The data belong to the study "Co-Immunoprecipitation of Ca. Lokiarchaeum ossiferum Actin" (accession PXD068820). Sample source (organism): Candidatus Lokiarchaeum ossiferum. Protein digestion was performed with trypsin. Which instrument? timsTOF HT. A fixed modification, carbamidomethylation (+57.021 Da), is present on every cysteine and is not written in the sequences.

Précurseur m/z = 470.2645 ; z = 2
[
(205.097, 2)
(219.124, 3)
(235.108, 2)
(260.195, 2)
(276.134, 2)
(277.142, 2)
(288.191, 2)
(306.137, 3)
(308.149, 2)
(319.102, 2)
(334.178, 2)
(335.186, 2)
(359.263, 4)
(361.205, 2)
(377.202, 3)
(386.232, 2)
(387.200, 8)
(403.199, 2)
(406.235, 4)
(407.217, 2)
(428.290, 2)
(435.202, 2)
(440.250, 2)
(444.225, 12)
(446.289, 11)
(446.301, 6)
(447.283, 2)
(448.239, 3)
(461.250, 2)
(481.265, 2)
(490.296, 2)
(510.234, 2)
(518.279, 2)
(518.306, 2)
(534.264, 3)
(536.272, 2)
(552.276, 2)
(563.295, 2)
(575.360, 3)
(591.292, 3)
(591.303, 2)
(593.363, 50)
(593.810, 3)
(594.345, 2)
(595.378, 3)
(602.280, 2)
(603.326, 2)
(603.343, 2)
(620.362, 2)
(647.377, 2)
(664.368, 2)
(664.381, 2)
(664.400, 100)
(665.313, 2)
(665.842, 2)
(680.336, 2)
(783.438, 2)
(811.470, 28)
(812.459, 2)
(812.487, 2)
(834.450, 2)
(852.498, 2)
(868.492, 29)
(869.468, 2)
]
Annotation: GF internal at 205.097 | FS internal at 235.108 | y2 at 260.195 | b3 at 276.134 | y3 at 359.263 | y7²⁺ at 406.235 | y4-H2O at 428.290 | y4 at 446.301 | y5-H2O at 575.360 | y5 at 593.363 | y6-NH3 at 647.377 | y6 at 664.400 | b7 at 680.336 | y7 at 811.470 | y8 at 868.492
Peptide candidates:
1. AGFAFSVLK (prob. 99%)
Mass error: -8.6 ppm
Explained intensity: 65%
Cleavages seen: 7 of 8
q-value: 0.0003
Taxon: Candidatus Lokiarchaeum
Order taken from the database: L8-K9